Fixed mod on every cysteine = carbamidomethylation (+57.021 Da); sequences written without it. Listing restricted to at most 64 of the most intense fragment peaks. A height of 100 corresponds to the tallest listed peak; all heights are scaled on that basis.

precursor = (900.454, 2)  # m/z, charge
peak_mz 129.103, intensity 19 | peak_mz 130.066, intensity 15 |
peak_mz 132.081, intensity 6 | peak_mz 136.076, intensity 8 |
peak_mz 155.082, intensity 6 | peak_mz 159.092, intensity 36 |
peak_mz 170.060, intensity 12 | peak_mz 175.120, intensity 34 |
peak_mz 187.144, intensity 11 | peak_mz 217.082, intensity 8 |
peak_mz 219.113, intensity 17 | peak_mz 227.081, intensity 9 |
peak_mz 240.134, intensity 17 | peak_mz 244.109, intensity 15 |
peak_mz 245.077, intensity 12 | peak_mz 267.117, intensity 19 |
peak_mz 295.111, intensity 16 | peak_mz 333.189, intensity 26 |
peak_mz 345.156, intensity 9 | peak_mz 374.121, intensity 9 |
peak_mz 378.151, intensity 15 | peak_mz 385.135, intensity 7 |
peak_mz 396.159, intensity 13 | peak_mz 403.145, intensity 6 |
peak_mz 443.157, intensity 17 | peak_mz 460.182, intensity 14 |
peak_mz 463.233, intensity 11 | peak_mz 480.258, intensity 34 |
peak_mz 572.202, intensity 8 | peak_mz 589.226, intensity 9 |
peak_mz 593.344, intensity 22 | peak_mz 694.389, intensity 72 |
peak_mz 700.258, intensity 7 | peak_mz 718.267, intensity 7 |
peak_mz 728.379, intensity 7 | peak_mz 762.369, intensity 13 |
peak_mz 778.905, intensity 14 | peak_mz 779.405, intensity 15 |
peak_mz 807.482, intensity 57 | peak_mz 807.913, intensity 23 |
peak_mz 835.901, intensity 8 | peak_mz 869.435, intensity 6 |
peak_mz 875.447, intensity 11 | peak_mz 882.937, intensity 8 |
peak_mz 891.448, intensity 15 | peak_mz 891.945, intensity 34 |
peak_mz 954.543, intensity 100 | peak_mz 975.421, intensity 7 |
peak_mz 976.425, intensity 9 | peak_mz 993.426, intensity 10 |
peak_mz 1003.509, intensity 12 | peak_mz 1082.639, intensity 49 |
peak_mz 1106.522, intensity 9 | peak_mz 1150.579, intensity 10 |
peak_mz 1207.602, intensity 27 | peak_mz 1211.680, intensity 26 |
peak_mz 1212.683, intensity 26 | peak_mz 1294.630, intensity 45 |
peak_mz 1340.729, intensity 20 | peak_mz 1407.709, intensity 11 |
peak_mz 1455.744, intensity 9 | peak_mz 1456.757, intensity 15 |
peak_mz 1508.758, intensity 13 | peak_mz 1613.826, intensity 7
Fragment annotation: 175.120: y1 +R, 333.189: y3 +GT, 480.258: y4 +F, 593.344: y5 +I, 694.389: y6 +T, 954.543: y8 +FI, 1082.639: y9 +K, 1211.680: y10 +E, 1340.729: y11 +E, 1455.744: y12 +D, 728.379: y12^2, 778.905: y13^2 +T, 1613.826: y14 +G, 244.109: b2 +WG, 345.156: b3 +T, 460.182: b4 +D, 589.226: b5 +E, 718.267: b6 +E, 993.426: b8 +KF, 1106.522: b9 +I, 463.233: y4-17, 700.258: b6-18, 975.421: b8-18, 891.448: prec-18^2, 891.945: prec-17^2, 217.082: int. TD, 245.077: int. DE, 374.121: int. DEE, 403.145: int. GTDE, 159.092: immonium W, 779.405: y13^2 M+1, 976.425: b8-18 M+1, 1212.683: y10 M+1, 1456.757: y12 M+1
Best hit: WGTDEEKFITIFGTR
Probability: 0.99
Other contenders: none
Elemental formula: C83H122N20O25 | Matched intensity: 60% | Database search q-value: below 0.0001 | Taxon: Mus musculus

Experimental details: organism=Mus musculus. Sample details: strain: GAN-KP gastric cancer cells; material: extracellular vesicles from conditioned medium. The digesting enzyme was trypsin. MS used: Q Exactive.